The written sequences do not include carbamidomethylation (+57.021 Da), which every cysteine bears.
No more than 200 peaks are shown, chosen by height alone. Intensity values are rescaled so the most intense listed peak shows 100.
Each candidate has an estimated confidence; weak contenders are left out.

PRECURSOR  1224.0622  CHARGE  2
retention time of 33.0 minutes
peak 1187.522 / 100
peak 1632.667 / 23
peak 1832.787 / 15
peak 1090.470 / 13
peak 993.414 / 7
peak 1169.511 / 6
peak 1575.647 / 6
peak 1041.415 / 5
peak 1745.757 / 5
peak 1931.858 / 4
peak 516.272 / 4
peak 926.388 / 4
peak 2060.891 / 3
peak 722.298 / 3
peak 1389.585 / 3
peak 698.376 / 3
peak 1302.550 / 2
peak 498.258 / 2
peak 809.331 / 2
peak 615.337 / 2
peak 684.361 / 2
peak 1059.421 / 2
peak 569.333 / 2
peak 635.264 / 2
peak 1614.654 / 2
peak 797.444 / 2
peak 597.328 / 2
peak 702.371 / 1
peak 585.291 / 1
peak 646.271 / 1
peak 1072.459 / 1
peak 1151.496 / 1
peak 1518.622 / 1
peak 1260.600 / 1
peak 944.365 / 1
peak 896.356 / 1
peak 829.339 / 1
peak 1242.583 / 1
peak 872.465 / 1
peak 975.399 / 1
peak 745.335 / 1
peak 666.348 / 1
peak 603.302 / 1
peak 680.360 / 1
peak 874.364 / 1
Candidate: SSLVEVSIGGESDPPPSSSGSGGDDK
Certainty: near certain, 99%
Mods: none | Chemical formula: C99H159N27O45 | Calculated monoisotopic mass: 2446.0983 Da | Mass error: +4.7 ppm | Share of listed intensity explained: 90% | Neutral mass: 2446.110 Da
Fragment assignments: b5-H2O (498.258); b5 (516.272); b6-H2O (597.328); b6 (615.337); y7 (635.264); b7-H2O (684.361); b7 (702.371); y8 (722.298); b8-H2O (797.444); y9 (809.331); y10 (896.356); y11-H2O (975.399); y11 (993.414); y12-H2O (1072.459); y12 (1090.470); y13-H2O (1169.511); y13 (1187.522); b13-H2O (1242.583); b13 (1260.600); y14 (1302.550); y15 (1389.585); y16 (1518.622); y17 (1575.647); y18-H2O (1614.654); y18 (1632.667); y19 (1745.757); y20 (1832.787); y21 (1931.858); y22 (2060.891)

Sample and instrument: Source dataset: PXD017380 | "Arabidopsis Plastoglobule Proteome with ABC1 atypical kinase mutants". Species sampled: Arabidopsis thaliana. Sample conditions: strain: Col-0; time: 2.5 weeks growth; medium: soil, 16 hour photoperiod. The proteins had been digested by trypsin. The mass spectrometer was Q Exactive.